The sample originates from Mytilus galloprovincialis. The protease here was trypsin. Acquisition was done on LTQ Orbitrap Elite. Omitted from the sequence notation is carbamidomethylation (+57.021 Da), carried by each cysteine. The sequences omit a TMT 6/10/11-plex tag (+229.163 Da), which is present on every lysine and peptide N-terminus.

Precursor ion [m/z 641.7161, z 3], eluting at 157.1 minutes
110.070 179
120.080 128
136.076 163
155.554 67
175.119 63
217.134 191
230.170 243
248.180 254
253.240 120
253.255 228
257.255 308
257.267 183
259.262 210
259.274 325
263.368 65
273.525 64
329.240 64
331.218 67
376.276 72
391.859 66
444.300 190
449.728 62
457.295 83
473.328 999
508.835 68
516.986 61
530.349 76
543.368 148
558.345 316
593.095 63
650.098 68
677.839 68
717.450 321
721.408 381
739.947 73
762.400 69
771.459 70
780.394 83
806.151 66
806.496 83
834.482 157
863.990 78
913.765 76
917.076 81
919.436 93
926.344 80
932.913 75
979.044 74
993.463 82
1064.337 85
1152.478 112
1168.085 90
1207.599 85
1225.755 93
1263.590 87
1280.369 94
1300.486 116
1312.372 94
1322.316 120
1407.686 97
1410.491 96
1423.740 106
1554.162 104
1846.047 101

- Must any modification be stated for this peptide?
  No modification to report.

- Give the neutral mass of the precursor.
  1922.126 Da, where the mass equals 3 times (m/z − 1.00728).

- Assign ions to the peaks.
  376.28 y1 +K, 473.33 y2 +P, 717.45 y4 +PF, 329.24 b1 +V, 457.30 b2 +Q, 558.35 b3 +T, 721.41 b4 +Y, 530.35 a3, 120.08 immonium F, 136.08 immonium Y, 230.17 cleaved tag

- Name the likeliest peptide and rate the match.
    VQTYLASTIPFPK, secure, 99%

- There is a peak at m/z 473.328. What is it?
  For m/z 473.328, the assignment is y2: the last 2 residues (PK), charge 1+.